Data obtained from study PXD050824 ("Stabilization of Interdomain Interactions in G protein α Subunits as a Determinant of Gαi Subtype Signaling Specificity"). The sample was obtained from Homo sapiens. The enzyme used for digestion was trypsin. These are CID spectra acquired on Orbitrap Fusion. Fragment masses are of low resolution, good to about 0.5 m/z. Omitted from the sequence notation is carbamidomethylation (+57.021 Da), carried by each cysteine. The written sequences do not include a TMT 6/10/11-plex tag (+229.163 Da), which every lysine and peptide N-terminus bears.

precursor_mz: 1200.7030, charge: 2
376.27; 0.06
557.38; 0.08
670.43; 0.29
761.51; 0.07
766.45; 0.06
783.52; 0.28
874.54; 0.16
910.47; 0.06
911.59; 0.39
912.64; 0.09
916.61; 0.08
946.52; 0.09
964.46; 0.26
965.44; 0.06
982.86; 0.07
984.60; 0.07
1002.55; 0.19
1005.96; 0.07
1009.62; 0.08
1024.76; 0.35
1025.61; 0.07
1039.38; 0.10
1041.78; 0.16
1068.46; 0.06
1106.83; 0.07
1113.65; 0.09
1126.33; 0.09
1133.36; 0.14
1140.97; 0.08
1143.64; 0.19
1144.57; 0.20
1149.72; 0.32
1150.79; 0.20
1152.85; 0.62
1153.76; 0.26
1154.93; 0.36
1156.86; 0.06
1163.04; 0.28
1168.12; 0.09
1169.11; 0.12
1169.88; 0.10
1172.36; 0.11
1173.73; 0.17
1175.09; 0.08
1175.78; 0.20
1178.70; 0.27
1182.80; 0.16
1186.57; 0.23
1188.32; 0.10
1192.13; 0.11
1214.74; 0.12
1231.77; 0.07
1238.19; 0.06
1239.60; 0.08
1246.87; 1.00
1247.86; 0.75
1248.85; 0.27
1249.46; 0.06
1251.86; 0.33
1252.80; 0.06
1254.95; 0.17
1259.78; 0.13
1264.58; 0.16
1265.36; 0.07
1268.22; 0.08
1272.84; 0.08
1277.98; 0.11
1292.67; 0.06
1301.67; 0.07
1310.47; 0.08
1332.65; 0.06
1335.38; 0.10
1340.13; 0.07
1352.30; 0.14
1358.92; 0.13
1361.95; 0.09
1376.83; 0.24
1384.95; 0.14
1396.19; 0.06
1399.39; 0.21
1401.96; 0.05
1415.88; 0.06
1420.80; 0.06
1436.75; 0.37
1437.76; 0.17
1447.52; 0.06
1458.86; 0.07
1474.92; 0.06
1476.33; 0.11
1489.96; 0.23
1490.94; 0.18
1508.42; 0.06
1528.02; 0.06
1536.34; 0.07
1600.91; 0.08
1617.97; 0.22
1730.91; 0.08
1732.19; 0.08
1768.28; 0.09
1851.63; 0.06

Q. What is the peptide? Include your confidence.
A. AQQLLQLQVFQLQQEK
Confidence: 0.99
Also possible: nothing close

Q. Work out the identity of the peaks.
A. 376.27 (y1), 557.38 (b3), 670.43 (b4), 761.51 (y4), 766.45 (b5-17), 783.52 (b5), 874.54 (y5), 911.59 (b6), 912.64 (b6 13C), 984.60 (y6-18), 1002.55 (y6), 1024.76 (b7), 1025.61 (b7 13C), 1041.78 (y15-18(2+)), 1149.72 (y7), 1150.79 (y7 13C), 1152.85 (b8), 1153.76 (b8 13C), 1231.77 (y8-17), 1251.86 (b9), 1252.80 (b9 13C), 1376.83 (y9), 1489.96 (y10), 1490.94 (y10 13C), 1600.91 (y11-17), 1617.97 (y11)

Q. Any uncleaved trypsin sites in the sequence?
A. None present.